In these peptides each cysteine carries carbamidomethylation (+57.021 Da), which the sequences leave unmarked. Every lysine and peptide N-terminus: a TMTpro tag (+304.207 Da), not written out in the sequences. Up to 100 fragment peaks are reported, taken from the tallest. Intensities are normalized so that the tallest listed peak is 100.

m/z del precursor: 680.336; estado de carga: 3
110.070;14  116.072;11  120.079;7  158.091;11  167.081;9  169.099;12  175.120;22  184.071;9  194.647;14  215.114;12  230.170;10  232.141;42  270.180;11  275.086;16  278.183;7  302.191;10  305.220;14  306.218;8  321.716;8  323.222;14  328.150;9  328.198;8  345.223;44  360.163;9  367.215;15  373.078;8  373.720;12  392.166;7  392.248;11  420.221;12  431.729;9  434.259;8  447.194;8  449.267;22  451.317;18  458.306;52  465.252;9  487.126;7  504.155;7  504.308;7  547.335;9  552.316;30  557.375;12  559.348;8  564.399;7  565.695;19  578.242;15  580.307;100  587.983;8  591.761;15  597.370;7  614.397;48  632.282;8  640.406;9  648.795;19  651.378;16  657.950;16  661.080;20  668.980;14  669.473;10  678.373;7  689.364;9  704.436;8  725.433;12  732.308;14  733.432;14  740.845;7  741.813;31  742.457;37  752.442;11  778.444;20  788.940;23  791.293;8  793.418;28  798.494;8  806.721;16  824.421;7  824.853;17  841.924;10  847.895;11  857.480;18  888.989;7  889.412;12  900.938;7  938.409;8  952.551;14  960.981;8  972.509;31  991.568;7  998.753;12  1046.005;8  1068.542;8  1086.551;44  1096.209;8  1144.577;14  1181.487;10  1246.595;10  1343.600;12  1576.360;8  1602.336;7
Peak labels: 175.120 y1 +R; 232.141 y2 +G; 345.223 y3 +L; 458.306 y4 +L; 557.375 y5 +V; 614.397 y6 +G; 742.457 y7 +Q; 857.480 y8 +D; 972.509 y9 +D; 1086.551 y10 +N; 1246.595 y11 +C; 392.248 b1 +S; 449.267 b2 +G; 580.307 b3 +M; 793.418 b5 +VN; 158.091 y1-NH3; 215.114 y2-NH3; 328.198 y3-NH3; 597.370 y6-NH3; 725.433 y7-NH3; 1068.542 y10-H2O; 1343.600 y12-NH3; 552.316 a3; 270.180 GVL internal
Rank 1: SGMVNCNDDQGVLLGR - 0.99
Calculated monoisotopic mass: 2037.9896 Da
Cleavages seen: 14 of 15
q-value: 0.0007
Species: Homo sapiens
Stretches of unproven order: V4-N5

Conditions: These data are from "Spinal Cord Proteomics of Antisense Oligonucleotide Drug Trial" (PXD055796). The material is from Homo sapiens. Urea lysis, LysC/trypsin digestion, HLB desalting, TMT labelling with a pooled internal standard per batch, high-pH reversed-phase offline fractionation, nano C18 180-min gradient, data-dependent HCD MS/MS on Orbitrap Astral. Experimental condition: run type: fraction series; material: spinal cord tissue; extract: high-pH reversed-phase peptide fraction; fraction: 62. The proteins had been digested by trypsin. Fragmentation by HCD; spectra measured on Orbitrap Astral.